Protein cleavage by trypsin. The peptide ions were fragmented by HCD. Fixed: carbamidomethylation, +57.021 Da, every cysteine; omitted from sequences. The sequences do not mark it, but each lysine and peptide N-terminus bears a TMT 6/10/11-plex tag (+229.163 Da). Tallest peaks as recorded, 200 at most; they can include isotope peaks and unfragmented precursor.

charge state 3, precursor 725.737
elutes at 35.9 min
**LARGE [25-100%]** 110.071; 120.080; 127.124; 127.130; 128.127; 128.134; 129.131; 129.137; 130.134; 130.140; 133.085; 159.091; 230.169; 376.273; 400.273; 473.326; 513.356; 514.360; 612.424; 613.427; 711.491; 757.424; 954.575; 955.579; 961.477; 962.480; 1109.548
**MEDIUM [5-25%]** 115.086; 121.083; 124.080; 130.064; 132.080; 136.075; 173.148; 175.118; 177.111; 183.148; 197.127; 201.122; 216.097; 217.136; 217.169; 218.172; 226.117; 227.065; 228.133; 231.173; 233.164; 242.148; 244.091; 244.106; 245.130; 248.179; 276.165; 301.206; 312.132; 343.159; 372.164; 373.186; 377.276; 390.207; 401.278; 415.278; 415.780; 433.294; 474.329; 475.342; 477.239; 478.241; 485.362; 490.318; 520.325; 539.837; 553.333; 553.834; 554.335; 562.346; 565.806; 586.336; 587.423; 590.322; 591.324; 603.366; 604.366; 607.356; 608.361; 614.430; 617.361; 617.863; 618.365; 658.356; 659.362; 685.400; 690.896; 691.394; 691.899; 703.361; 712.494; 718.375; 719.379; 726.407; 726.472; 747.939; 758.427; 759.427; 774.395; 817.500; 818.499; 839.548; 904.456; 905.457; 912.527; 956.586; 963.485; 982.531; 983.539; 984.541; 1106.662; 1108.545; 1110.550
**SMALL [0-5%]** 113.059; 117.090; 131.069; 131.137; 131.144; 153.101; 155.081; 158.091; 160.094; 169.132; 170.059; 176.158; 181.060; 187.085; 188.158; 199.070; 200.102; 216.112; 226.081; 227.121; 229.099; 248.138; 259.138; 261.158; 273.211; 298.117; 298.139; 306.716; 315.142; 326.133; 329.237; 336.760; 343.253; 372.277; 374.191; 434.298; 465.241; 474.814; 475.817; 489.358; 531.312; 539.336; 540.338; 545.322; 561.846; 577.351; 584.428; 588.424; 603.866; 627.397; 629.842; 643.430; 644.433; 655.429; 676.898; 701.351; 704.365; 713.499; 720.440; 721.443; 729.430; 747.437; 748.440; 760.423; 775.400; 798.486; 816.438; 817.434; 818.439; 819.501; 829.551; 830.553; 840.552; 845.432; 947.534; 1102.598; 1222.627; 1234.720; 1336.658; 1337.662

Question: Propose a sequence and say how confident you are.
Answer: AVIVVQDIFGWQLSNTR
Probability correct: 0.99
Competing matches: none

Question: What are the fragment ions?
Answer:
Imm-F	120.080
Imm-F M+1	121.083
tag reporter	127.124
tag reporter	127.130
tag reporter	128.127
tag reporter	128.134
tag reporter	129.131
tag reporter	129.137
tag reporter	130.134
tag reporter	130.140
tag reporter	131.137
tag reporter	131.144
y1-NH3	158.091
Imm-W	159.091
Imm-W M+1	160.094
y1	175.118
int. LS	201.122
int. NT	216.097
int. GW-CO	216.112
int. VQ	228.133
intact tag	230.169
intact tag M+1	231.173
int. IF-CO	233.164
int. QL	242.148
int. QD	244.091
int. GW	244.106
y2-NH3	259.138
int. IF	261.158
a1	273.211
y2	276.165
b1	301.206
int. WQ	315.142
int. VQD	343.159
int. GWQ	372.164
a2	372.277
y3	390.207
b2	400.273
b2 M+1	401.278
y4	477.239
y4 M+1	478.241
a3	485.362
b3	513.356
b3 M+1	514.360
a4	584.428
y5	590.322
y5 M+1	591.324
b4	612.424
b4 M+1	613.427
b4 M+2	614.430
y6-NH3	701.351
b5	711.491
b5 M+1	712.494
b5 M+2	713.499
y6	718.375
y6 M+1	719.379
b6	839.548
b6 M+1	840.552
y7	904.456
y7 M+1	905.457
b7	954.575
b7 M+1	955.579
b7 M+2	956.586
y8	961.477
y8 M+1	962.480
y8 M+2	963.485
y9	1108.545
y9 M+1	1109.548
y9 M+2	1110.550
y11	1336.658
y11 M+1	1337.662
Probable second peptide in the scan: IEEGVPQFLVLISSGK, charge 3, m/z 725.43; its peaks: y1 376.273, y2 433.294, y3 520.325, y4 607.356, b4 658.356, y5 720.440, b5 757.424, b7 982.531